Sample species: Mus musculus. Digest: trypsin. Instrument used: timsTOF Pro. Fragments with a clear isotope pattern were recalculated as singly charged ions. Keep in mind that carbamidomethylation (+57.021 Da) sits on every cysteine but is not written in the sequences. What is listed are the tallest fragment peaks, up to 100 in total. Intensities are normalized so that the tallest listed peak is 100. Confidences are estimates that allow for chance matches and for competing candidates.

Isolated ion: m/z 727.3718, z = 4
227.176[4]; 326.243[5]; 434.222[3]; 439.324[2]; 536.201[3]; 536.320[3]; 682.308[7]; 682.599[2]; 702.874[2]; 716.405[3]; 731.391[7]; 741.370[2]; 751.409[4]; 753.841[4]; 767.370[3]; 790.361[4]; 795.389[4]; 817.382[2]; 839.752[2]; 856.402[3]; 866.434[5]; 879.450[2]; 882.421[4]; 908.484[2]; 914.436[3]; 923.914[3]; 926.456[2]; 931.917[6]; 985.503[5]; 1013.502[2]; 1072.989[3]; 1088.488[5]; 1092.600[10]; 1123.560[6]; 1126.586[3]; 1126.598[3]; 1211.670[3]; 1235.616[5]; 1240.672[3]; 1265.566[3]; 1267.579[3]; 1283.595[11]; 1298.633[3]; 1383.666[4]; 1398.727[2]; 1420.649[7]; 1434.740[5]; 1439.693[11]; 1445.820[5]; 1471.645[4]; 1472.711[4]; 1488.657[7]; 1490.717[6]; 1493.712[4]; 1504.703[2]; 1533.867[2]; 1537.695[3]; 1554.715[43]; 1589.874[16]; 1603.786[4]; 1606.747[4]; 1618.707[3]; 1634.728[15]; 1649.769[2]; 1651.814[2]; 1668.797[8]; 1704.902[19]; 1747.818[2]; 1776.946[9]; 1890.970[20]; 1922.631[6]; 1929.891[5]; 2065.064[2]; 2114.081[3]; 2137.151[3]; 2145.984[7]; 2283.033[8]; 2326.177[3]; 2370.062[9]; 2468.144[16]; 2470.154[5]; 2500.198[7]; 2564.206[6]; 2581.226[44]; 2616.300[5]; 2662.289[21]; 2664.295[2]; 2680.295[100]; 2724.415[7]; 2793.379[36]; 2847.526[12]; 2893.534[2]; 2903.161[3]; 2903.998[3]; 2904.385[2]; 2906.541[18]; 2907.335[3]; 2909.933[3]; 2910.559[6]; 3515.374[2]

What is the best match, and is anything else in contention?
ILVLVSHSQDFLN[Deamidated]GVCTNIIHM[Oxidation]HNK
Probability: 95%

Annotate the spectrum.
- 2680.30: y(23)
- 2581.23: y(22)
- 1554.72: y(13)
- 2793.38: y(24)
- 2662.29: y(23)-18
- 2468.14: y(21)
- 1439.69: y(12)
- 1283.60: y(10)
- 1092.60: b(10)
- 682.31: y(5)
- 731.39: y(6)-64
- 1490.72: y(13)-64
- 1123.56: y(9)
- 2564.21: y(22)-17
- 2616.30: y(23)-64
- 326.24: b(3)
- 1929.89: y(16)
- 795.39: y(6)
- 790.36: y(20)^3+
- 227.18: b(2)
- 1537.70: y(13)-17
- 1072.99: y(18)^2+
- 536.20: HM[Oxidation]HN internal
- 439.32: b(4)
- 908.48: y(7)
- 1649.77: y(14)-18

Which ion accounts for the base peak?
The ion observed at m/z 2680.295 is y(23). It represents the last 23 residues (VLVSHSQDFLNGVCTNIIHMHNK), charge 1+.

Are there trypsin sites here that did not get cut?
There are none.